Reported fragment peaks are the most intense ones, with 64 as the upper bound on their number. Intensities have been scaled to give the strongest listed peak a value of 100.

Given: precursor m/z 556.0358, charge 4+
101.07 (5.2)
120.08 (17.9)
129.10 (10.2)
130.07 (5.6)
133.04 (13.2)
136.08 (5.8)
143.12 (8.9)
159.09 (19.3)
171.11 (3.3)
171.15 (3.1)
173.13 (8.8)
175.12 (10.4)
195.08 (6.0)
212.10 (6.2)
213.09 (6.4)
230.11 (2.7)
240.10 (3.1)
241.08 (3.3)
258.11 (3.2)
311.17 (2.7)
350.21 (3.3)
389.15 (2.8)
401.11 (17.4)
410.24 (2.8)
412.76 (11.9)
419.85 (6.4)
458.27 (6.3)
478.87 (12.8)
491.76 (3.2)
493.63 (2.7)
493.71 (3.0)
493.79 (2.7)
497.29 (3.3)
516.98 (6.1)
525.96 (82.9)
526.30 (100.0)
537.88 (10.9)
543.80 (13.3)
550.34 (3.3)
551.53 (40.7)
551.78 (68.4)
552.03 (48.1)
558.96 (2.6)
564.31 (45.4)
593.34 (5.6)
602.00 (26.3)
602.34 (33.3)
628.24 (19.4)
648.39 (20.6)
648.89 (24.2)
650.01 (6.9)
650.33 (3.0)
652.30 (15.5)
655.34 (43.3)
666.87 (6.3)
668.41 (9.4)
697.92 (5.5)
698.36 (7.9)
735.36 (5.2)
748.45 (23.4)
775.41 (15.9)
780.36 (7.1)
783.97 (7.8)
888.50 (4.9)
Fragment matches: 175.12 = y1, 458.27 = y4, 668.41 = y6, 412.76 = y7²⁺, 543.80 = y9²⁺, 593.34 = y10²⁺, 666.87 = y11²⁺, 525.96 = y13³⁺, 564.31 = y14³⁺, 602.00 = y15³⁺, 655.34 = y16³⁺, 491.76 = y16⁴⁺, 698.36 = y17³⁺, 258.11 = b2, 240.10 = b2-H2O, 241.08 = b2-NH3, 401.11 = b3-NH3, 628.24 = b5-H2O, 101.07 = a1, 230.11 = a2, 551.53 = precursor-H2O⁴⁺, 551.78 = precursor-NH3⁴⁺, 389.15 = internal-C[+57.0215]LD, 120.08 = Imm-F, 133.04 = Imm-C(cam), 526.30 = y13³⁺ M+1, 552.03 = precursor-NH3⁴⁺ M+1, 602.34 = y15³⁺ M+1
Candidates, best first:
1. QEC[+57.0215]LDSRFVFDRPLPVSR | secure
Modified residues: carbamidomethylation on C3
Elemental formula: C97H153N29O29S
Share of listed intensity explained: 69%
Source protein: Proteasome subunit alpha type-1 (PSMA1, P25786)
Taxon: Homo sapiens

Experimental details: The sample was taken from Homo sapiens. Secretome and extracellular vesicle proteins from AML blast cultures were analysed by LC-MS/MS on a Q Exactive. For digestion, trypsin was used. The method of fragmentation was HCD.